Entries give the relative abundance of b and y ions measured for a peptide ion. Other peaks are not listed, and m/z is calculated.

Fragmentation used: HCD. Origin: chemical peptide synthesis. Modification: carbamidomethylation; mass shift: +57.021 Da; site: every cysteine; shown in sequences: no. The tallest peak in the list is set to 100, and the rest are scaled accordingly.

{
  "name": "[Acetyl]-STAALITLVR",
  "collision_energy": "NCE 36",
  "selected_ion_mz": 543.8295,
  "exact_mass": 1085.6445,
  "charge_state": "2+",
  "masses": [175.119, 231.098, 274.187, 302.135, 373.172, 387.271, 486.256, 488.319, 599.340, 601.403, 714.487, 785.524, 856.561, 957.609],
  "heights": [21, 10, 15, 86, 79, 16, 15, 66, 2, 100, 95, 96, 20, 2],
  "annotation": ["y1", "b2", "y2", "b3", "b4", "y3", "b5", "y4", "b6", "y5", "y6", "y7", "y8", "y9"]
}

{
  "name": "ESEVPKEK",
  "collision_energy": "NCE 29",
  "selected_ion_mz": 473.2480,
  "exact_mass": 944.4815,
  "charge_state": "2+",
  "masses": [147.113, 217.082, 251.155, 276.155, 346.124, 404.250, 408.727, 501.303, 600.372, 729.414, 799.383, 816.446],
  "heights": [15, 7, 4, 9, 8, 6, 5, 100, 14, 11, 2, 6],
  "annotation": ["y1", "b2", "y4^2", "y2", "b3", "y3", "y7^2", "y4", "y5", "y6", "b7", "y7"]
}

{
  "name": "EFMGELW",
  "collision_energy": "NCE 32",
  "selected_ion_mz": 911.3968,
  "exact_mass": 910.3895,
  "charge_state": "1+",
  "masses": [205.097, 277.118, 318.181, 408.159, 465.180, 594.223],
  "heights": [48, 100, 72, 18, 25, 26],
  "annotation": ["y1", "b2", "y2", "b3", "b4", "b5"]
}